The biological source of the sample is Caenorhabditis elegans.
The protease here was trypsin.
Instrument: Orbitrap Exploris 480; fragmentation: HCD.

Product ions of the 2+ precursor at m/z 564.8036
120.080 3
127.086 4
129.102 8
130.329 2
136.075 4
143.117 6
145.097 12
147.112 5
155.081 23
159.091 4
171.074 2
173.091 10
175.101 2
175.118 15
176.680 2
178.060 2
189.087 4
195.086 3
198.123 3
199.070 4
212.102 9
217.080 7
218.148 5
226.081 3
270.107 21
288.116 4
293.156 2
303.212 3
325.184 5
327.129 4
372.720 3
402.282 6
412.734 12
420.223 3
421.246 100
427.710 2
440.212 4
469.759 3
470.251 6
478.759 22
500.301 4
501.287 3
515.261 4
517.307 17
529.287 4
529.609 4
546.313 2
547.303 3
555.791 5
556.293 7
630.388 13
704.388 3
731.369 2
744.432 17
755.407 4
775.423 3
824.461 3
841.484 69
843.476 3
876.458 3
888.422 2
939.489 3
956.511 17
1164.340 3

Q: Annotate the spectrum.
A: y1 +R = 175.118, y2 +K = 303.212, y3 +V = 402.282, y4 +D = 517.307, y5 +L = 630.388, y6 +N = 744.432, y6^2+ = 372.720, y7 +P = 841.484, y7^2+ = 421.246, y8 +D = 956.511, y8^2+ = 478.759, y9^2+ +T = 529.287, b2 +AT = 173.091, b3 +D = 288.116, y7-17 = 824.461, y7-17^2+ = 412.734, y8-17 = 939.489, y8-18^2+ = 469.759, y8-17^2+ = 470.251, b2-18 = 155.081, b3-18 = 270.107, a2 = 145.097, prec-18^2+ = 555.791, prec-17^2+ = 556.293, int. TD-28 = 189.087, int. TD-18 = 199.070, int. PN = 212.102, int. TD = 217.080, int. PNL = 325.184, int. DPN = 327.129, int. DPNL = 440.212

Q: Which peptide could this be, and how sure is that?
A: ATDPNLDVKR
Probability: 0.99
Not ruled out: none found

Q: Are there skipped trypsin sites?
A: 1 skipped, after K9.

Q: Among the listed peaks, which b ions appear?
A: b2 and b3.

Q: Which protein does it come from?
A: 26S proteasome non-ATPase regulatory subunit 1 (rpn-2, Q18115), residues 586 to 595.

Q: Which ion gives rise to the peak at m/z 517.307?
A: The ion at m/z 517.307 is y4, corresponding to the last 4 residues (DVKR), charge 1+.